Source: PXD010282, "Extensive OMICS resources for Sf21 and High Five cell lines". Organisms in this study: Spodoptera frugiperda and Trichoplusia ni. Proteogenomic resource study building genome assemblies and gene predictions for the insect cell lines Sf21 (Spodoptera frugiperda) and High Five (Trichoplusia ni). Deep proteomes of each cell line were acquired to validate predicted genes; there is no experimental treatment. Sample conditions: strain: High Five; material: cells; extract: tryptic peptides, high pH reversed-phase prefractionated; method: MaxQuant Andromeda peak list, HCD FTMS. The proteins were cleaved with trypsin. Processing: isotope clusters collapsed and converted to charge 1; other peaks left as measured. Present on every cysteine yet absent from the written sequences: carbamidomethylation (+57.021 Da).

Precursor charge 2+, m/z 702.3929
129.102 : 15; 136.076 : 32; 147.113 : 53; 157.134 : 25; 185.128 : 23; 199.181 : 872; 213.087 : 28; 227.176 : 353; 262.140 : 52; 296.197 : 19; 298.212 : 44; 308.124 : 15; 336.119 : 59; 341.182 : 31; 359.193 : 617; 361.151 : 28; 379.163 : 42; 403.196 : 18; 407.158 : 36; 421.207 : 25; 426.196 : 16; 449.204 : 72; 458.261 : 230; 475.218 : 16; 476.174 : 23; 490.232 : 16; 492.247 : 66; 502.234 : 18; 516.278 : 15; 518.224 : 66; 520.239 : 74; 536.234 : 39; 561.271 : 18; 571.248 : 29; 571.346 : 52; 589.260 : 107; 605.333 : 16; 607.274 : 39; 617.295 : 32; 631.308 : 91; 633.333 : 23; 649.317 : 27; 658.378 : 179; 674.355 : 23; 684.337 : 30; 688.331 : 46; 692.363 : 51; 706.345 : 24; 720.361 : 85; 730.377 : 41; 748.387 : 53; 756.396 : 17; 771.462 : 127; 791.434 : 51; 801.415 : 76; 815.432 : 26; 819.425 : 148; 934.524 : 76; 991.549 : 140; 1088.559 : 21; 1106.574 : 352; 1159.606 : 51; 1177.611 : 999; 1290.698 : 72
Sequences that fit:
1) IIAN[Deamidated]GYLSIVPDK - 99%
Mods: deamidation on N4; Molecular formula: C65H106N14O20; Monoisotopic mass: 1402.7708 Da; Precursor error: +0.3 ppm; Cleavages seen: 12 of 12; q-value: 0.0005; Precursor neutral mass: 1402.771 Da; Stretches of unproven order: none
Peak annotations:
y1-H2O: 129.102
Imm-Y: 136.076
y1: 147.113
internal IA-CO: 157.134
internal IA: 185.128
a2: 199.181
internal PD: 213.087
b2: 227.176
y2: 262.140
b3: 298.212
internal N[Deamidated]GY: 336.119
y3-H2O: 341.182
y3: 359.193
internal AN[Deamidated]GY: 407.158
internal GYLS: 421.207
internal N[Deamidated]GYL: 449.204
y4: 458.261
y5: 571.346
y6: 658.378
y7: 771.462
b8-H2O: 815.432
y8: 934.524
y9: 991.549
y10-H2O: 1088.559
y10: 1106.574
y11-H2O: 1159.606
y11: 1177.611
y12: 1290.698